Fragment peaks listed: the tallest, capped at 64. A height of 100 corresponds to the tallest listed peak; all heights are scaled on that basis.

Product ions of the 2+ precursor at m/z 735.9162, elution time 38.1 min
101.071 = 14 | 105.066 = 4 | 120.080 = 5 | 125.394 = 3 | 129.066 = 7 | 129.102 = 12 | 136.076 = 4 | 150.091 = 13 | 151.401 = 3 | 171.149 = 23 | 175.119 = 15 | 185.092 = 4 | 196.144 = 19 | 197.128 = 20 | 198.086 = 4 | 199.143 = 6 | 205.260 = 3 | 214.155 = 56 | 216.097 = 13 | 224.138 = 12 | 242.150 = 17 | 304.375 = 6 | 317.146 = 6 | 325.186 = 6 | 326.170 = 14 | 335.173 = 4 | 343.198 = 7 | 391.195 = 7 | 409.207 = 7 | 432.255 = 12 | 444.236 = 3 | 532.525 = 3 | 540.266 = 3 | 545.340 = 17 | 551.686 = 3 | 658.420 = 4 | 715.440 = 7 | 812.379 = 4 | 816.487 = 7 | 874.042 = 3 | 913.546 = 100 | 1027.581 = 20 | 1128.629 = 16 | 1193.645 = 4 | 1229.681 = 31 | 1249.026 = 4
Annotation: y1 175.119; y4 432.255; y5 545.340; y6 658.420; y7 715.440; y8 816.487; y9 913.546; y10 1027.581; y11 1128.629; y12 1229.681; b2 242.150; b3 343.198; b2-H2O 224.138; b3-H2O 325.186; b3-NH3 326.170; a1 101.071; a2 214.155; internal-TN-H2O 198.086; internal-TN 216.097; internal-TTN 317.146
ID: QITTNPTGILGTVR
Match probability: 0.99
Elemental formula: C63H111N19O21; Cleavages seen: 10 of 13; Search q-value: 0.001; Protein match: Uncharacterized protein (PCOR1329_LOCUS26625, A0ABN9S9G2); Observed mass: 1469.818 Da

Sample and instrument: The biological source of the sample is Prorocentrum donghaiense. Sample details: material: cells (field phytoplankton); setting: coastal sea, dinoflagellate bloom area; extract: tryptic peptides, high-pH reversed-phase fraction. Protein digestion was performed with trypsin. Instrument: Q Exactive HF, HCD.